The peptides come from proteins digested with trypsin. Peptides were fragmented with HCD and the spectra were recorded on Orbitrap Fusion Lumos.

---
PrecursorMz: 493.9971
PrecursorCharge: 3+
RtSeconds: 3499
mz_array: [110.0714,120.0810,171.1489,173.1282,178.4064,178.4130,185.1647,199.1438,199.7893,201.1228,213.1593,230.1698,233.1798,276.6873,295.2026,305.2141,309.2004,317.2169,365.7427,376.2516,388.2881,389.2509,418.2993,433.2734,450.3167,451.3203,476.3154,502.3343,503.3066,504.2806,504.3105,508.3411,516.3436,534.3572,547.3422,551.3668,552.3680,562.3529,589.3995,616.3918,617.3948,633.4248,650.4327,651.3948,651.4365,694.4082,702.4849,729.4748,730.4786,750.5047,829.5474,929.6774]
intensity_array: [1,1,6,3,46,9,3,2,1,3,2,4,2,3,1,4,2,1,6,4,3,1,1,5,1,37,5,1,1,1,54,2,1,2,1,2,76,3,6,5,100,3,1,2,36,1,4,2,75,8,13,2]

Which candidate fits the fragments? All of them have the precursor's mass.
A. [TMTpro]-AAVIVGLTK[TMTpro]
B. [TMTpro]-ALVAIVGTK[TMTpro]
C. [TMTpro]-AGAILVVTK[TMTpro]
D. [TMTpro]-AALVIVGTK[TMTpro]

Result: C, [TMTpro]-AGAILVVTK[TMTpro]. The counts of b and y ions that match are 4 for A, 4 for B, 11 for C and 4 for D.

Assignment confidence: 99%
Peaks accounted for: 451.3203 -> y1, 552.3680 -> y2, 276.6873 -> y2++, 651.4365 -> y3, 750.5047 -> y4, 376.2516 -> b1, 433.2734 -> b2, 504.3105 -> b3, 617.3948 -> b4, 730.4786 -> b5, 829.5474 -> b6, 534.3572 -> y2-H2O, 633.4248 -> y3-H2O, 317.2169 -> y3-H2O++, 476.3154 -> a3, 589.3995 -> a4, 702.4849 -> a5, 171.1489 -> internal VV-CO, 173.1282 -> internal VT-CO, 185.1647 -> internal LV-CO, 199.1438 -> internal VV, 201.1228 -> internal VT, 213.1593 -> internal LV, 305.2141 -> whole tag